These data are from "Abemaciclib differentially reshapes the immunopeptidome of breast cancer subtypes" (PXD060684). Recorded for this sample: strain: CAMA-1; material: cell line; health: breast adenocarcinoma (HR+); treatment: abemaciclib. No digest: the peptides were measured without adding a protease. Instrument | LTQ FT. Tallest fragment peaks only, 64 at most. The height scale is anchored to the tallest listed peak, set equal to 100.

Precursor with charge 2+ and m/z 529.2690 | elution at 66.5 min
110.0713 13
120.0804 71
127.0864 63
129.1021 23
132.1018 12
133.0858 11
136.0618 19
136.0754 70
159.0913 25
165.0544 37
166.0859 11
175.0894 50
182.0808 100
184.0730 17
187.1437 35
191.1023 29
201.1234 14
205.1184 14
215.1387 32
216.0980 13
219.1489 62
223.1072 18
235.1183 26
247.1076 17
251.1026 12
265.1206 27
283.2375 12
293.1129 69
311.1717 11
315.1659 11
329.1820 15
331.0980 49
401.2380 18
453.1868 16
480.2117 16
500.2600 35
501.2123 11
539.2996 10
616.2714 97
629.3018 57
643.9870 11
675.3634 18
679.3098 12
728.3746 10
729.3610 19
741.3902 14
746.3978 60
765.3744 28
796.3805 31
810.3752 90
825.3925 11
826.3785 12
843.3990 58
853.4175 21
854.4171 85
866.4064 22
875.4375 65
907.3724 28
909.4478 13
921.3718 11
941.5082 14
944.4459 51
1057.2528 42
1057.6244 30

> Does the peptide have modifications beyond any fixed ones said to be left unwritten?
No.

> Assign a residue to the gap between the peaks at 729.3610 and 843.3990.
A residue mass of 114.0429, that of asparagine (N), matches the observed gap of 114.0380.

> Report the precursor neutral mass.
Computed: 1056.523 Da. Method: (m/z − 1.00728) × 2.

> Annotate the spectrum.
* 166.0859 = y1 +F
* 616.2714 = y5
* 729.3610 = y6 +L
* 843.3990 = y7 +N
* 944.4459 = y8 +T
* 215.1387 = b2 +LT
* 329.1820 = b3 +N
* 501.2123 = y4-H2O
* 825.3925 = y7-H2O
* 826.3785 = y7-NH3
* 311.1717 = b3-H2O
* 187.1437 = a2
* 110.0713 = imm. H
* 120.0804 = imm. F

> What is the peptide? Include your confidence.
{"LTNLPHTDF": "99%"}

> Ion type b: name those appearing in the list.
b2 and b3.

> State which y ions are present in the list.
y1, y5, y6, y7 and y8.

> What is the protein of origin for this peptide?
Eukaryotic translation initiation factor 3 subunit K (EIF3K, Q9UBQ5), residues 74 to 82.

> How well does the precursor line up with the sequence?
The calculated value is m/z 529.2693, and the resulting error is -0.5 ppm.